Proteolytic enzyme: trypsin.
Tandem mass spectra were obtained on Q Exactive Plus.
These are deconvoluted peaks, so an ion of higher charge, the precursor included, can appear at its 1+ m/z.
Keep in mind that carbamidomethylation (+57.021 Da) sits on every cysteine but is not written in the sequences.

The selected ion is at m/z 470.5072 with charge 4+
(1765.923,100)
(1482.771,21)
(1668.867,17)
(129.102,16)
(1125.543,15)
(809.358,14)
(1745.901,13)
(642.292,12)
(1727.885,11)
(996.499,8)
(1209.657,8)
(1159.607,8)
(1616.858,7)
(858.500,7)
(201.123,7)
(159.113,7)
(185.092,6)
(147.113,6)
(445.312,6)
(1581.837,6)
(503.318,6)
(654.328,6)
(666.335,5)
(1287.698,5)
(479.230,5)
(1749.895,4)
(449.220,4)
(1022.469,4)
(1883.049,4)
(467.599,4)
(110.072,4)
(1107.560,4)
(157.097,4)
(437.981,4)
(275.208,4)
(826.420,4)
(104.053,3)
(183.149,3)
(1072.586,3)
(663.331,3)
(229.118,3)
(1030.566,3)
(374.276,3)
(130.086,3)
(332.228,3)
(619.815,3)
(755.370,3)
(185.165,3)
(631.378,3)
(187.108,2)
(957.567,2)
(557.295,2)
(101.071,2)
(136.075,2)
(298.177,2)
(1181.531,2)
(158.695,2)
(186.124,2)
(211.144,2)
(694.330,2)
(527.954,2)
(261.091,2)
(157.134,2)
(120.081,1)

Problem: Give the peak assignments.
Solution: 147.113 y1 +K, 275.208 y2 +K, 374.276 y3 +V, 503.318 y4 +E, 631.378 y5 +Q, 858.500 y8 +GGL, 957.567 y9 +V, 1209.657 y11 +HD, 1482.771 y13 +SW, 1581.837 y14 +V, 527.954 y14+++, 1668.867 y15 +S, 1765.923 y16 +P, 211.144 b2 +IP, 298.177 b3 +S, 129.102 y1-H2O, 130.086 y1-NH3, 826.420 y15-NH3++, 183.149 a2, 157.097 int VG, 159.113 int SV-CO, 185.092 int PS, 187.108 int SV, 201.123 int EV-CO, 229.118 int EV, 694.330 int PSVSWH, 101.071 immonium Q, 110.072 immonium H

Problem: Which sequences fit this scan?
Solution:
#1 IPSVSWHDVGGLQEVKK, probability 0.99

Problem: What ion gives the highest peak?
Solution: That's y16 at m/z 1765.923, in other words the last 16 residues (PSVSWHDVGGLQEVKK), charge 1+.

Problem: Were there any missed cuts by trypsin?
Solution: 1 missed: after K16.